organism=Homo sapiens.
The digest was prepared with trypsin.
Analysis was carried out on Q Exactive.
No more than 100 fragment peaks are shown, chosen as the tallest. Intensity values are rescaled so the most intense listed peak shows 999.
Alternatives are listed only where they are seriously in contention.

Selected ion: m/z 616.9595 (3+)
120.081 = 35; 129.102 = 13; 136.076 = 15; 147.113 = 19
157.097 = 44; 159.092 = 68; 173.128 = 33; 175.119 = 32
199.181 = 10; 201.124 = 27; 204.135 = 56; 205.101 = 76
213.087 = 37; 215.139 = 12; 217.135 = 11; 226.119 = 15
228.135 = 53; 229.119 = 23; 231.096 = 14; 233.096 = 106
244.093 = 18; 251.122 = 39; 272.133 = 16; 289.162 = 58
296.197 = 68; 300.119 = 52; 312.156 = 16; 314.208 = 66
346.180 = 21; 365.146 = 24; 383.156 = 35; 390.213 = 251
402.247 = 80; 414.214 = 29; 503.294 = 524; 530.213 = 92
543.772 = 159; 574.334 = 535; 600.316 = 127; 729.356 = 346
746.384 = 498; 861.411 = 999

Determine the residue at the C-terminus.
Arginine, symbol R.

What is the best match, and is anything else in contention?
TMLPDSTEIDQDTINR
Assignment confidence: 0.99
Close rivals: none in contention

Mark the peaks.
175.119 = y(1), 289.162 = y(2), 402.247 = y(3), 503.294 = y(4), 746.384 = y(6), 861.411 = y(7), 233.096 = b(2), 346.180 = b(3), 272.133 = y(2)-NH3, 600.316 = y(5)-H2O, 729.356 = y(6)-NH3, 205.101 = a(2), 201.124 = ID-CO internal, 213.087 = PD internal, 215.139 = TI internal, 228.135 = IN internal, 229.119 = ID internal, 231.096 = TE internal, 244.093 = DQ internal, 300.119 = PDS internal, 530.213 = PDSTE internal

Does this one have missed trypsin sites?
Count: 0.